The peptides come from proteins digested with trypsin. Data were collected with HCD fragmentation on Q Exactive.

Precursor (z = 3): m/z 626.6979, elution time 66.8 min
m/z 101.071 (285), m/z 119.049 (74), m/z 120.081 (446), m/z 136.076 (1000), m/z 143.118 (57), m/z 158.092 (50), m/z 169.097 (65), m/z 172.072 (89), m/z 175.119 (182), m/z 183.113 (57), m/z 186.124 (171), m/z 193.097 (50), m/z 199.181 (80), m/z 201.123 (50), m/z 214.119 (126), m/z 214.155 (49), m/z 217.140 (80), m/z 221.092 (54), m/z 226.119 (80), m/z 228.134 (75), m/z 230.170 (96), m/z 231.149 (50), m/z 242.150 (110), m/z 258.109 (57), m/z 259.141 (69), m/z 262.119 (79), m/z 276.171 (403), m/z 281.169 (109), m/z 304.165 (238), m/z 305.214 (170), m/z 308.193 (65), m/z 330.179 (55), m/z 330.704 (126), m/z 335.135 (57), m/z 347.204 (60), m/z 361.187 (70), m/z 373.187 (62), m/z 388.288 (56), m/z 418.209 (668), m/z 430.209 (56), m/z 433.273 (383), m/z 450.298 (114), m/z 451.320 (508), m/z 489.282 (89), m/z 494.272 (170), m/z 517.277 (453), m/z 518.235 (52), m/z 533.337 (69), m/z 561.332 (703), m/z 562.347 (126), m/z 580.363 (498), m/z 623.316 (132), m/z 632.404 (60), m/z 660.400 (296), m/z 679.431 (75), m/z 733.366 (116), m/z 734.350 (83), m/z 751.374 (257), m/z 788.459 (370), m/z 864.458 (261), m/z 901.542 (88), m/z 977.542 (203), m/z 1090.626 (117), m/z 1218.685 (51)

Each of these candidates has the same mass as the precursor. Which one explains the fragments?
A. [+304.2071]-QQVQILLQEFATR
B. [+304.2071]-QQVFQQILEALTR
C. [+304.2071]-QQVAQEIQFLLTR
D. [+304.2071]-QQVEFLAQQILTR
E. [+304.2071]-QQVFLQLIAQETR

Option A, [+304.2071]-QQVQILLQEFATR. Matched b and y ions per candidate: 14 for A, 6 for B, 6 for C, 6 for D and 6 for E.

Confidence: 99%
Matched peaks: 101.071 is imm(Q) | 120.081 is imm(F) | 158.092 is y1-NH3 | 175.119 is y1 | 214.155 is internal QI-CO | 228.134 is internal QV | 242.150 is internal QI | 258.109 is internal QE | 259.141 is y2-NH3 | 305.214 is cleaved tag | 330.179 is y3-NH3 | 347.204 is y3 | 433.273 is b1 | 494.272 is y4 | 533.337 is a2 | 561.332 is b2 | 623.316 is y5 | 632.404 is a3 | 660.400 is b3 | 733.366 is y6-H2O | 734.350 is y6-NH3 | 751.374 is y6 | 788.459 is b4 | 864.458 is y7 | 901.542 is b5 | 977.542 is y8 | 1090.626 is y9 | 1218.685 is y10